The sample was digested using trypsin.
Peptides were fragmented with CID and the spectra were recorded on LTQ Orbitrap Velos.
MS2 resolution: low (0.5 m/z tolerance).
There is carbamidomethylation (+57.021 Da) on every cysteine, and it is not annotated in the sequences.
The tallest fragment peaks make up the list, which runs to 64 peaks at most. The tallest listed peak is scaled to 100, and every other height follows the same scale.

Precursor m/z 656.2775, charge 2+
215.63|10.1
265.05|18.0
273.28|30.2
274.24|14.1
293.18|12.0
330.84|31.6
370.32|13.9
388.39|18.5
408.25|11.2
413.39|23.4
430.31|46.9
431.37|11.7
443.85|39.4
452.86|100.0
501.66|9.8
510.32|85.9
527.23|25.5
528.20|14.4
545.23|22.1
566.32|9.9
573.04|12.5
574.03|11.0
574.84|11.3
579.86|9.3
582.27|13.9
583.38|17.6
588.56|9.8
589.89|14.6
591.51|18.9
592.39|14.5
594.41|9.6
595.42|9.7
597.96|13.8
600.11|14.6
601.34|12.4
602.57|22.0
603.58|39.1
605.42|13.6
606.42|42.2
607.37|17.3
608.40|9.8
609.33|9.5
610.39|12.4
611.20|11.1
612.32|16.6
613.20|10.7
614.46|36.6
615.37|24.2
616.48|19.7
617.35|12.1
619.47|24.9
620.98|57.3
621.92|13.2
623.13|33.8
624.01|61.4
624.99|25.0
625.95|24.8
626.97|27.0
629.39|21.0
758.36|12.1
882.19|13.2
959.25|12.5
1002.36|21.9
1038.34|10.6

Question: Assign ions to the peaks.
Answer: 452.86 = y7^2+, 510.32 = y8^2+, 430.31 = y3, 330.84 = y5^2+, 545.23 = y4, 388.39 = y6^2+, 265.05 = a2, 882.19 = b7, 758.36 = y6-NH3, 293.18 = b2, 431.37 = y3 isotope, 574.84 = y9^2+, 408.25 = b3, 1038.34 = b8

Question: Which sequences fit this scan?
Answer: YEDEDDDRVR
Confidence in the match: 99%
Runners-up: none in contention

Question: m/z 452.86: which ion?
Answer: Peak at m/z 452.86, assigned y7^2+: the last 7 residues (EDDDRVR), charge 2+.

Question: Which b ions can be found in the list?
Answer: b2, b3, b7 and b8.

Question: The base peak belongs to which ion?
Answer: What appears at m/z 452.86 is y7^2+, namely the last 7 residues (EDDDRVR), charge 2+.

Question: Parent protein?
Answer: Serine/arginine-rich splicing factor x16 (x16, Q9V3V0), residues 212 to 221.